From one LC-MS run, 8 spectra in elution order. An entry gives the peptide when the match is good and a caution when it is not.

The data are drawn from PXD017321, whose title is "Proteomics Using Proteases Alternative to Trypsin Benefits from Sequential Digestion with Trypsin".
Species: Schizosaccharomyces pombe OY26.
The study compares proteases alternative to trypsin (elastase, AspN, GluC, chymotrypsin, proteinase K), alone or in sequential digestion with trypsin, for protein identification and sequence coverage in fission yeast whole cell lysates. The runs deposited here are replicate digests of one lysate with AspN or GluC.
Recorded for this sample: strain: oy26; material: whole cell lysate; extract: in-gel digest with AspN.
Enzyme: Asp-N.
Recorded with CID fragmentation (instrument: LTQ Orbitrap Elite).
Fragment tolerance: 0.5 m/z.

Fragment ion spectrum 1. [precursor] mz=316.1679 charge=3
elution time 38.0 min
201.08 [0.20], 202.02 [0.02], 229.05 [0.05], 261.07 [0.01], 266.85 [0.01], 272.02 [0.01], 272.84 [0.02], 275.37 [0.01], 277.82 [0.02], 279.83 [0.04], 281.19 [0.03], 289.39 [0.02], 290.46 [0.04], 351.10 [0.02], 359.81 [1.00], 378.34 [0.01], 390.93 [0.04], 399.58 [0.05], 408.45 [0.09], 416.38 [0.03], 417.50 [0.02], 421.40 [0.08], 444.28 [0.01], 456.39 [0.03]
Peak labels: 279.83 [y4^2], 359.81 [y5^2], 416.38 [y6^2], 408.45 [b6^2], 201.08 [a2]
Peptide call: DIC(cam)RRNL (confidence 98%)
Modified residues: carbamidomethylation on C3
Molecular formula: C37H67N15O12S
Precursor error: +0.5 ppm
Explained intensity: 73%
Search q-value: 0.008

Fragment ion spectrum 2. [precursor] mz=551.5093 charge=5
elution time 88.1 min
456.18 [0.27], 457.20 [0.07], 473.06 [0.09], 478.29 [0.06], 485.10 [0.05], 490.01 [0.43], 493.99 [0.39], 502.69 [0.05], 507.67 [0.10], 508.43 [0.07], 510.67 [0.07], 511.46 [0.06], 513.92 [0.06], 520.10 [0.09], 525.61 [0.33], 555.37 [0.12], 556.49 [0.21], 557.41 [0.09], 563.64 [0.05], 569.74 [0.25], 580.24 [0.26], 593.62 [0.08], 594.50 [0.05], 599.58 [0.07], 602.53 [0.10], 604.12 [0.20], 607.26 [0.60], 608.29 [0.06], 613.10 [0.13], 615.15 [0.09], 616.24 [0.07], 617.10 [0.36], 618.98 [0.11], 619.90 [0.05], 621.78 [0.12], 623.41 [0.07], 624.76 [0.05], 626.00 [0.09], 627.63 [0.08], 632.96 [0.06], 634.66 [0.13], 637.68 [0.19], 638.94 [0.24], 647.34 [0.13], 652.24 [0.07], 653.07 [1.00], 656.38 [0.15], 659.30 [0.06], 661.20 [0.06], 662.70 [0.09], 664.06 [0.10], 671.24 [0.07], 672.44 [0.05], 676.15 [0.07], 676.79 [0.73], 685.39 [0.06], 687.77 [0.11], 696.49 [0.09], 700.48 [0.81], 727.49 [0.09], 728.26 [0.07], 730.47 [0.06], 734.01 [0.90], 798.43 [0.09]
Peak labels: 696.49 [y12^2], 607.26 [y16^3], 653.07 [y17^3], 734.01 [y20^3], 456.18 [b4], 555.37 [b5], 656.38 [b6], 727.49 [b7], 798.43 [b8], 604.12 [b12^2], 615.15 [y6 or y11^2], 457.20 [b4 13C]
Peptide call: DRALVTAAHLASRYLTSRRLPDSAI (confidence 95%)
Modified residues: none
Molecular formula: C119H201N39O36
Precursor error: +0.2 ppm
Explained intensity: 33%
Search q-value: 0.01

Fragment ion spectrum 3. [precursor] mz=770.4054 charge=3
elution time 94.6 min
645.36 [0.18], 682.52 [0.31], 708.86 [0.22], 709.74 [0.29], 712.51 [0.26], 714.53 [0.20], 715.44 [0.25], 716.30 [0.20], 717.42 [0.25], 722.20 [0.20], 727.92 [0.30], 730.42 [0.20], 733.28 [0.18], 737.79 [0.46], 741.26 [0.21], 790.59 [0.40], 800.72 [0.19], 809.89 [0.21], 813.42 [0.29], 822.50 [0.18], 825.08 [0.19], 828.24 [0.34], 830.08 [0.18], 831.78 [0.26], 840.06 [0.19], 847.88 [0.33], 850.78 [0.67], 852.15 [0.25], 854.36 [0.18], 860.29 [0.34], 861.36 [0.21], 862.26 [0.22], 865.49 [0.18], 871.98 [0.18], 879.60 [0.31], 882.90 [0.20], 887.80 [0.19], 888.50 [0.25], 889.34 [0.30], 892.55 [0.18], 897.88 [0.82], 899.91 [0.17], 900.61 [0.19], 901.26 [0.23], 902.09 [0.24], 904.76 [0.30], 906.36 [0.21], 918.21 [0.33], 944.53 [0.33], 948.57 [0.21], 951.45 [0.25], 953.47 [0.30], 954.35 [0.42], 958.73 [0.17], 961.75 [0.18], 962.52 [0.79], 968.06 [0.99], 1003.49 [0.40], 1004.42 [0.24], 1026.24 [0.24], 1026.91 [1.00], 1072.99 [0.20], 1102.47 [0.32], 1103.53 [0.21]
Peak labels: 888.50 [y7], 1003.49 [y8], 1102.47 [y9], 708.86 [y12^2], 790.59 [y13^2], 897.88 [y15^2], 1026.91 [y17^2], 730.42 [b6], 840.06 [b14^2], 918.21 [b15^2], 1004.42 [y8 13C], 1103.53 [y9 13C]
Peptide call: (ac)-SKEETLYSVKVDQERVPLF (confidence 95%)
Modified residues: acetylation on the N-terminus
Molecular formula: C104H165N25O34
Precursor error: -0.3 ppm
Explained intensity: 24%
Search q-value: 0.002

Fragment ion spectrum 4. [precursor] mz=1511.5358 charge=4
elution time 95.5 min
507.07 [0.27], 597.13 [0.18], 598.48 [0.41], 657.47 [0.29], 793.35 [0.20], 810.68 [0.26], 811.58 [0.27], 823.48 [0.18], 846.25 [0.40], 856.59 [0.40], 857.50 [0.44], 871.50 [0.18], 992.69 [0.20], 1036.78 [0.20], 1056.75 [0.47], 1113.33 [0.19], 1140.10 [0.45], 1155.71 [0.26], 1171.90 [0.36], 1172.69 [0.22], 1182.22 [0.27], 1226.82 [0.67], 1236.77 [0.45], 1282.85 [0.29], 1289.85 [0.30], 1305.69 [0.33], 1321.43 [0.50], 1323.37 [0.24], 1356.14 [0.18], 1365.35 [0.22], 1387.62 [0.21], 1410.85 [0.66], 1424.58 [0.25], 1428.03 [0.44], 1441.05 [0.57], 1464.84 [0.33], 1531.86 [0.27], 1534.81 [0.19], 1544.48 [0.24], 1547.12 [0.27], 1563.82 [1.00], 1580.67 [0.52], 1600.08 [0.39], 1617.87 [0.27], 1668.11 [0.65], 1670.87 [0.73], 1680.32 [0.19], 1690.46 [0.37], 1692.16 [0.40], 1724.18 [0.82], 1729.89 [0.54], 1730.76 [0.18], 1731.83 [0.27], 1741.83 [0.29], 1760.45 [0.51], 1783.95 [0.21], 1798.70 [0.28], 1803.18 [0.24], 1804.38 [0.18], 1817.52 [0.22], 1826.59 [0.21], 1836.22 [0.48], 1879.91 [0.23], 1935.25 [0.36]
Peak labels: none
Peptide call: not identified

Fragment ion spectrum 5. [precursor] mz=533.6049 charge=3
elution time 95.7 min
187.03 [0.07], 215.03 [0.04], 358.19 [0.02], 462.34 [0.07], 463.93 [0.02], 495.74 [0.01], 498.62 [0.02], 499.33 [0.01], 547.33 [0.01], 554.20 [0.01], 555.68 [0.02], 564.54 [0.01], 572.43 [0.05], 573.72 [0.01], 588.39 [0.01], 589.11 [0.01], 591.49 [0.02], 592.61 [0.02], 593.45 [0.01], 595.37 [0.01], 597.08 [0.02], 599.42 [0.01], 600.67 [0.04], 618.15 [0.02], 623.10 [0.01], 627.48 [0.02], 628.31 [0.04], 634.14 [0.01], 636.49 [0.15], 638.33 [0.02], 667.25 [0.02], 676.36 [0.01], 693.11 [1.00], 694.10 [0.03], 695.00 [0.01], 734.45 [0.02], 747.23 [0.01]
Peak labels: 572.43 [y9^2], 636.49 [y10^2], 693.11 [y11^2], 462.34 [y11^3], 215.03 [b2], 627.48 [y10-18^2], 187.03 [a2]
Peptide call: DVLQNFMKQHPEL (confidence 98%)
Modified residues: none
Molecular formula: C71H111N19O21S
Precursor error: +0.4 ppm
Explained intensity: 73%
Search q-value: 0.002

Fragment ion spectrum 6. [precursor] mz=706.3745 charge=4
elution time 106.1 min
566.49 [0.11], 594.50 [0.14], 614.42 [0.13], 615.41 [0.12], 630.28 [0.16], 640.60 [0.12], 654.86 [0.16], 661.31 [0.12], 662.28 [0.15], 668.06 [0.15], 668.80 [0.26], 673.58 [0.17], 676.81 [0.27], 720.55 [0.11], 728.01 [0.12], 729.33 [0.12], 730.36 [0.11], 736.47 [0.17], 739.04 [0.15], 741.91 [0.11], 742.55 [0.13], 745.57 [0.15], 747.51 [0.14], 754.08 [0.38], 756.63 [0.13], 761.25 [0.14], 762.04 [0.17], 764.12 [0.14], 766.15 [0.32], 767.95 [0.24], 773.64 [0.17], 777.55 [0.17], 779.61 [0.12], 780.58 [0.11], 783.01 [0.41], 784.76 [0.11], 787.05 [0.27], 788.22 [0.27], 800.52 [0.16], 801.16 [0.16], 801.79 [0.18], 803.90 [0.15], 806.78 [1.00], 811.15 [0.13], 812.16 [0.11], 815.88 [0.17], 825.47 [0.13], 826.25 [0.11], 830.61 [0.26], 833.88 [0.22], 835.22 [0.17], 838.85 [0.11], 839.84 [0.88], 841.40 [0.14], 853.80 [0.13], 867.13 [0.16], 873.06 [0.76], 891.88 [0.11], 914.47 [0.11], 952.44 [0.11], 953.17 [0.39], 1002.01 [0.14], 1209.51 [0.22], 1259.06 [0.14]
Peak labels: none
Peptide call: not identified

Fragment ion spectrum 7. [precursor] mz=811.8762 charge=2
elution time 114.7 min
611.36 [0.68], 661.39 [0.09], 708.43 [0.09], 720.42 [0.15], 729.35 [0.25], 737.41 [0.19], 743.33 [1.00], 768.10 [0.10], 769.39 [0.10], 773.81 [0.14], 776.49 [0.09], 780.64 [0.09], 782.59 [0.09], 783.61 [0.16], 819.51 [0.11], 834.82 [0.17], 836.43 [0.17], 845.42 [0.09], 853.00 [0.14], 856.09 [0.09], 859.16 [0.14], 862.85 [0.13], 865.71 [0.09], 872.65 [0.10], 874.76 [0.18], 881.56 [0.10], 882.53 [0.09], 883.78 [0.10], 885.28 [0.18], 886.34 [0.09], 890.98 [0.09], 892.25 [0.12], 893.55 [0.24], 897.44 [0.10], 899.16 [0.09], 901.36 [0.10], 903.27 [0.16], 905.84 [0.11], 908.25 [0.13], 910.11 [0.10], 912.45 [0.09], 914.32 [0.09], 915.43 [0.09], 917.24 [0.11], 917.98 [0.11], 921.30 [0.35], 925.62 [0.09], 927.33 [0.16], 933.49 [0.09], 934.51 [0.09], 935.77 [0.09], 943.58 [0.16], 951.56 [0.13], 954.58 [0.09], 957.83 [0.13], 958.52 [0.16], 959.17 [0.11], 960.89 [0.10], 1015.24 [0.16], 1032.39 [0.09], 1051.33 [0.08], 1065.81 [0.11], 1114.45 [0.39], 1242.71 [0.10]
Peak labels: 708.43 [b6], 836.43 [b7], 951.56 [b8], 1114.45 [b9], 1242.71 [b10], 933.49 [b8-18]
Peptide call: DGFKFLQDYQNTF (confidence 90%)
Modified residues: none
Molecular formula: C76H103N17O23
Precursor error: -2.1 ppm
Explained intensity: 10%
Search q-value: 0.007

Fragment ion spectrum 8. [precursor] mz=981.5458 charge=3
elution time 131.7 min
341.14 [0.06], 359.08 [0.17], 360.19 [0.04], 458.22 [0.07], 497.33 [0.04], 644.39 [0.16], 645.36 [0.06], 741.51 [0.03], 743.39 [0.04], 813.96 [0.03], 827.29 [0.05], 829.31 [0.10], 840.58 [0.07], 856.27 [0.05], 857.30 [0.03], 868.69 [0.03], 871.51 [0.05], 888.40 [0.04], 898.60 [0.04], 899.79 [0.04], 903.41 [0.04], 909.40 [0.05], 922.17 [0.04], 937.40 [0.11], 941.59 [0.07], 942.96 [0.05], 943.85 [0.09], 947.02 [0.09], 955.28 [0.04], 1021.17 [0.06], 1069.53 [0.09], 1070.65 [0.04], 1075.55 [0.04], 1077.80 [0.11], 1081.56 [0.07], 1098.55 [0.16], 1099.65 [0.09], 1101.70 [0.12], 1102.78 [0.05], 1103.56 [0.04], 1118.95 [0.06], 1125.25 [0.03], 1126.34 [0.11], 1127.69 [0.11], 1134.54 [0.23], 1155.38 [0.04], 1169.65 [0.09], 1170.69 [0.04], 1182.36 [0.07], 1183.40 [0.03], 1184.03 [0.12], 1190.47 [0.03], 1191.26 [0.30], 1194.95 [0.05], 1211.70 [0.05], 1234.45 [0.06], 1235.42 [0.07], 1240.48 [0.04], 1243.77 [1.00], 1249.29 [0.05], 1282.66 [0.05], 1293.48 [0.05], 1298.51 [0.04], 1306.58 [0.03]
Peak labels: 1075.55 [y10], 1194.95 [y22^2], 829.31 [y23^3], 359.08 [b3], 458.22 [b4], 1101.70 [b10], 813.96 [b15^2], 1184.03 [b22^2], 1249.29 [b23^2], 341.14 [b3-18], 937.40 [b9-17 or y26-18^3], 360.19 [b3 13C], 1102.78 [b10 13C]
Peptide call: DGWVPGKTLFPVEEAIKKGSIIMNLLS (confidence 90%)
Modified residues: none
Molecular formula: C136H220N32O38S
Precursor error: +5.7 ppm
Explained intensity: 19%
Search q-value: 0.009